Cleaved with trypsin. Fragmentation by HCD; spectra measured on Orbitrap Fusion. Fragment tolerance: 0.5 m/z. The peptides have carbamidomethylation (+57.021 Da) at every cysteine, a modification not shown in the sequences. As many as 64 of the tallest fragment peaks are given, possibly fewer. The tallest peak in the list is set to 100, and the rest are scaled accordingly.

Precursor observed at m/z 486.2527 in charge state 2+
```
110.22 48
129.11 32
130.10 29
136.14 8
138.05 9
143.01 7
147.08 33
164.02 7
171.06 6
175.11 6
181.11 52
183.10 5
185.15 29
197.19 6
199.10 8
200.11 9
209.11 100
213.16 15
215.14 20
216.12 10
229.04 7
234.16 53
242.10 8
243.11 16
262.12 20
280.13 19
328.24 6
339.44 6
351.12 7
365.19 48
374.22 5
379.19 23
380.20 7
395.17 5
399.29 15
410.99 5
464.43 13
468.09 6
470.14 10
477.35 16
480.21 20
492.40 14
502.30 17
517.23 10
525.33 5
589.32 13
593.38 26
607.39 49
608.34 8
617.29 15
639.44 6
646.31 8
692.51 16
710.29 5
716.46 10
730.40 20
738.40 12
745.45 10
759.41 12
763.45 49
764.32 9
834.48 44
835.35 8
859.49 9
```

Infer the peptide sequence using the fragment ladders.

The precursor, m/z 486.2527 with charge state 2+, has neutral mass 970.491 Da.

y-ion ladder, read starting at the C-terminus, from H2O plus a proton (19.018):
y1 147.08: +128.06 = K/Q
y2 234.16: +87.08 = S
y3 365.19: +131.03 = M
y4 480.21: +115.02 = D
y5 593.38: +113.17 = L/I
y6 692.51: +99.13 = V
y7 763.45: +70.94 = A
y8 834.48: +71.03 = A
Step from the final y ion to the whole peptide (MH+): 137.02 = H

The b ladder begins at 1.007 (a proton) and is read from the N-terminus:
b2 209.11: +208.10 = a gap (could be A + H, in either order)
b3 280.13: +71.02 = A
b4 379.19: +99.06 = V
b5 492.40: +113.21 = L/I
b6 607.39: +114.99 = D
b7 738.40: +131.01 = M
Subtracting water and the last b ion from MH+: 215.09 = a gap (could be K/Q + S, or N + T, in either order)

The matched peptide reads HAAVLDMSK and has a calculated mass of 970.491 Da. The masses do not tell L from I or K from Q, so that choice is not read from the ladders.

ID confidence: 0.99
Assigned peaks:
129.11 y1-H2O
147.08 y1
181.11 a2
209.11 b2
234.16 y2
262.12 b3-H2O
280.13 b3
365.19 y3
379.19 b4
380.20 b4 isotope
477.35 p-H2O++
480.21 y4
492.40 b5
589.32 b6-H2O
593.38 y5
607.39 b6
608.34 b6 isotope
692.51 y6
710.29 a7
738.40 b7
745.45 y7-H2O
763.45 y7
764.32 y7 isotope
834.48 y8
835.35 y8 isotope